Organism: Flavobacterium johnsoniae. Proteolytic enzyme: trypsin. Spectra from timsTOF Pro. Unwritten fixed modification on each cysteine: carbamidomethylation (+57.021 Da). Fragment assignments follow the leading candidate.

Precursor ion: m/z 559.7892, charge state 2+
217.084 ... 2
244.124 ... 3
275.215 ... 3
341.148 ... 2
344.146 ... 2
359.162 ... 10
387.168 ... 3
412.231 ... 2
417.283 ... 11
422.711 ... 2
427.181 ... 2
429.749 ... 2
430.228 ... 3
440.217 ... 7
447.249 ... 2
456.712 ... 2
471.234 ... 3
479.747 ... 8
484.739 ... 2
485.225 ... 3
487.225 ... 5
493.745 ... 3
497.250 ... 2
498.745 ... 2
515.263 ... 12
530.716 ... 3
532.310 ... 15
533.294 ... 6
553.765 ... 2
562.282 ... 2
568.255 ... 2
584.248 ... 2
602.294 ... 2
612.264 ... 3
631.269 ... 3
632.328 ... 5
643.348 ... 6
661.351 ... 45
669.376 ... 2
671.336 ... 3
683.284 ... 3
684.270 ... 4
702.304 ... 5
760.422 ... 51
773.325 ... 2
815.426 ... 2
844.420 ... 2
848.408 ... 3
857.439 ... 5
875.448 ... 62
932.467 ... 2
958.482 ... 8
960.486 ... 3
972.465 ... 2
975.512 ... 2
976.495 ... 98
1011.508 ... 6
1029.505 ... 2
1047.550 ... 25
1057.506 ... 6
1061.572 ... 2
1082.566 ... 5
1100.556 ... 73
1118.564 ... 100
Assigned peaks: int TD = 217.084, b4-H2O = 341.148, int DVE = 344.146, y4 = 417.283, b5-H2O = 440.217, y9-H2O 2+ = 479.747, y10-H2O 2+ = 515.263, y5 = 532.310, y6-H2O = 643.348, y6 = 661.351, y7 = 760.422, b8 = 773.325, y8-H2O = 857.439, y8 = 875.448, y9-H2O = 958.482, b10 = 972.465, y9 = 976.495, prec = 1118.564
Proposed sequence: AATDVEN[+0.9840]AAKK
Posterior probability: 0.99
PTMs: deamidation on N7 | Molecular formula: C46H79N13O19 | Theoretical neutral mass: 1117.5615 Da | Mass error: +2.1 ppm | Intensity explained: 66% | Backbone bonds with an ion: 8 of 10 | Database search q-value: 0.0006 | Precursor neutral mass: 1117.564 Da | Order not fixed by the main ion series: A9-K10